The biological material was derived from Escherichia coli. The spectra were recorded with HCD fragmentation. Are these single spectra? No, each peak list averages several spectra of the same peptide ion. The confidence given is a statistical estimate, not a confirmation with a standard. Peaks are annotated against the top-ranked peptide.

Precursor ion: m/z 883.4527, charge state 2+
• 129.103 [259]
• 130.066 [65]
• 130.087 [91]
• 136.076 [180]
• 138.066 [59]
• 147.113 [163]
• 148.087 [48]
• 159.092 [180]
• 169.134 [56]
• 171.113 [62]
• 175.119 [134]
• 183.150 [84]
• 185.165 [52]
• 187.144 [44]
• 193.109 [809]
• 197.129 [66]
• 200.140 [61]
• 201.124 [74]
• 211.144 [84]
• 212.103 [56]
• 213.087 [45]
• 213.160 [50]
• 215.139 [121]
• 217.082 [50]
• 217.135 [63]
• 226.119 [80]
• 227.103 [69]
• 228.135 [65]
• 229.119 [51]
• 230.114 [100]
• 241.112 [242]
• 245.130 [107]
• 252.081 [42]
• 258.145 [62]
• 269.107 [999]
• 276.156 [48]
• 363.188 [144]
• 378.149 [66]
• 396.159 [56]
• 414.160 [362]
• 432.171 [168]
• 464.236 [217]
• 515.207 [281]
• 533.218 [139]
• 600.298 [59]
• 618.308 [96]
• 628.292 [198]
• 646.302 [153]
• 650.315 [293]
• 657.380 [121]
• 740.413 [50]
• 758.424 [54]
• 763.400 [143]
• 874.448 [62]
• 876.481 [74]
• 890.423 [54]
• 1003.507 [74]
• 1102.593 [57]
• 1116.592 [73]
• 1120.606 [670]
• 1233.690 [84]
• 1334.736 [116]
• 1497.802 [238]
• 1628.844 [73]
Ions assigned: 129.103 [y1-H2O], 130.087 [y1-NH3], 136.076 [immonium Y], 147.113 [y1], 159.092 [immonium W], 183.150 [int. IP-CO], 187.144 [int. TI-CO], 197.129 [int. TI-H2O], 211.144 [int. IP], 215.139 [int. TI], 217.082 [int. SE], 217.135 [int. PF-CO], 241.112 [a2], 245.130 [int. PF], 258.145 [y2-H2O], 269.107 [b2], 276.156 [y2], 363.188 [y3], 378.149 [int. MYT-H2O], 396.159 [int. MYT], 414.160 [b3-H2O], 432.171 [b3], 464.236 [y4], 515.207 [b4-H2O], 533.218 [b4], 618.308 [a5], 628.292 [b5-H2O], 646.302 [b5], 650.315 [y5], 657.380 [int. PFLLW], 758.424 [int. PFLLWT], 763.400 [y6], 874.448 [prec-H2O^2], 876.481 [y7], 890.423 [b7], 1003.507 [b8], 1102.593 [y9-H2O], 1116.592 [b9], 1120.606 [y9], 1233.690 [y10], 1334.736 [y11], 1497.802 [y12], 1628.844 [y13]
Peptide call: HMYTIPFLLWTSEK
How sure: secure, 99%
Backbone bonds with an ion: 12 of 13
Protein: Phosphoethanolamine transferase EptC (eptC, P0CB39)
Position in protein: 485-498
Species: Escherichia coli